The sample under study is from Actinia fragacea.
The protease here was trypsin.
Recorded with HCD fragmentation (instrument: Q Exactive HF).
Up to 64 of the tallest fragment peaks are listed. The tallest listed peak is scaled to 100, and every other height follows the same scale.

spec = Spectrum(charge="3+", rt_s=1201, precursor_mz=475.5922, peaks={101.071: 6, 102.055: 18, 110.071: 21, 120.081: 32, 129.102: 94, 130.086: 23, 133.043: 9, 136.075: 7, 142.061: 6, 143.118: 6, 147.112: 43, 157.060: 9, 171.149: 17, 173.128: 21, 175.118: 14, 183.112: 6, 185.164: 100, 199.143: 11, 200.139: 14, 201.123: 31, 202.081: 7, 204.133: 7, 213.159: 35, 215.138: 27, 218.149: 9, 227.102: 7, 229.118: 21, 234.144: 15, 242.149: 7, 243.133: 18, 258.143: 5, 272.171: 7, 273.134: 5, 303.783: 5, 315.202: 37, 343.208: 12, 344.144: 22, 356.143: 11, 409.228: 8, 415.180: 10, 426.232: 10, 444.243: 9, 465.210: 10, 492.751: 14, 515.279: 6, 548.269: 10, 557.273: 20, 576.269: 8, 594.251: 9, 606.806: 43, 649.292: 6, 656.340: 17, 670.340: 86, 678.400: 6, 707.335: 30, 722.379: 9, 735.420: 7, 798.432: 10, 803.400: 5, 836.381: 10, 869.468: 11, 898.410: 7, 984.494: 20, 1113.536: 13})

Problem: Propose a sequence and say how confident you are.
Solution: IVVEDAKPEEPAK
Confidence: high

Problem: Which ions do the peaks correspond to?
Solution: [(102.055, "imm(E)"), (129.102, "y1-H2O"), (130.086, "y1-NH3"), (147.112, "y1"), (171.149, "int VV-CO"), (185.164, "a2"), (199.143, "int VV"), (200.139, "y2-H2O"), (201.123, "y2-NH3"), (213.159, "b2"), (218.149, "y2"), (227.102, "int PE"), (229.118, "int VE"), (315.202, "y3"), (344.144, "int VED"), (356.143, "int PEE"), (415.180, "int VEDA"), (426.232, "y4-H2O"), (444.243, "y4"), (492.751, "y9++"), (548.269, "y10-H2O++"), (557.273, "y10++"), (606.806, "y11++"), (656.340, "y12++"), (670.340, "y6"), (798.432, "y7"), (869.468, "y8"), (984.494, "y9"), (1113.536, "y10")]